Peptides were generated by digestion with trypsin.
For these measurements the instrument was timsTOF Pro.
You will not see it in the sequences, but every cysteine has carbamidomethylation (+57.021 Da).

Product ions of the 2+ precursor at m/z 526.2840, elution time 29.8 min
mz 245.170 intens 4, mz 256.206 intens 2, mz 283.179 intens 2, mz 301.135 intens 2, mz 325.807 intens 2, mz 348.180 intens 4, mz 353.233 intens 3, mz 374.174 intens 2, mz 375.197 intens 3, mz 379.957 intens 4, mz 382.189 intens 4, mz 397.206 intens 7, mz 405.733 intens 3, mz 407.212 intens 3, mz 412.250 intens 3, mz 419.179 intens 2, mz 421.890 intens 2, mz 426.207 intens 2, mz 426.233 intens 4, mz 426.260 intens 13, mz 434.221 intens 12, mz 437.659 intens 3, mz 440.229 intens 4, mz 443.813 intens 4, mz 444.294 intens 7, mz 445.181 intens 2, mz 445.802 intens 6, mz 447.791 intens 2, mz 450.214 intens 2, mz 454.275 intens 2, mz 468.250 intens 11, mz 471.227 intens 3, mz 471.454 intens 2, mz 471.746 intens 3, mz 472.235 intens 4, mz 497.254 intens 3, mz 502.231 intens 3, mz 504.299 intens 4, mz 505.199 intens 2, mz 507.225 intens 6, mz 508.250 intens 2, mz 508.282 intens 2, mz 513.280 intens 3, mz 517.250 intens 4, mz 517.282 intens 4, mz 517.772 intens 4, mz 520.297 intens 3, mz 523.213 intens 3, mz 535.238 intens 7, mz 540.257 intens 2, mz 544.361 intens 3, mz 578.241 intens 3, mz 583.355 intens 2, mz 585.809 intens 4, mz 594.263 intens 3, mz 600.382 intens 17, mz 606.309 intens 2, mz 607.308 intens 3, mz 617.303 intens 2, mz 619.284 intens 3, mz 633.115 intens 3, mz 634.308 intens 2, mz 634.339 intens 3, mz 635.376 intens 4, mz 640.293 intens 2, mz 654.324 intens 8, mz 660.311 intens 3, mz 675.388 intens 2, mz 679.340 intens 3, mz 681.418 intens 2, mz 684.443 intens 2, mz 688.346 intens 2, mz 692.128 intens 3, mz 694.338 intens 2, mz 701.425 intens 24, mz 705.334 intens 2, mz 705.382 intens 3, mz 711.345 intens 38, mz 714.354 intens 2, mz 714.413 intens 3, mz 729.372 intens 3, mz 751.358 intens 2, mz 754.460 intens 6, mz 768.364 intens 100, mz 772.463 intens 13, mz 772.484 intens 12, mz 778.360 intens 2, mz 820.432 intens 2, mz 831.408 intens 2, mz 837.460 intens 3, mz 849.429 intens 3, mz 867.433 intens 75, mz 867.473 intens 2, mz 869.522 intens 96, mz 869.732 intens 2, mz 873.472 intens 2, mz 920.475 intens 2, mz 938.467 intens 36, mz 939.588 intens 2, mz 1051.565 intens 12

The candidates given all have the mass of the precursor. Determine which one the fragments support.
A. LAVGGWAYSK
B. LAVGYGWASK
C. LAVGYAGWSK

LAVGGWAYSK, choice A. b and y ion matches: 8 for A, 5 for B and 5 for C.

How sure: very high
Annotated peaks: 768.36 y7; 867.43 y8; 711.35 y6; 938.47 y9; 434.22 y8^2; 468.25 y4; 654.32 y5; 397.21 y3; 517.28 parent-H2O^2; 517.77 parent-NH3^2; 849.43 y8-H2O; 256.21 a3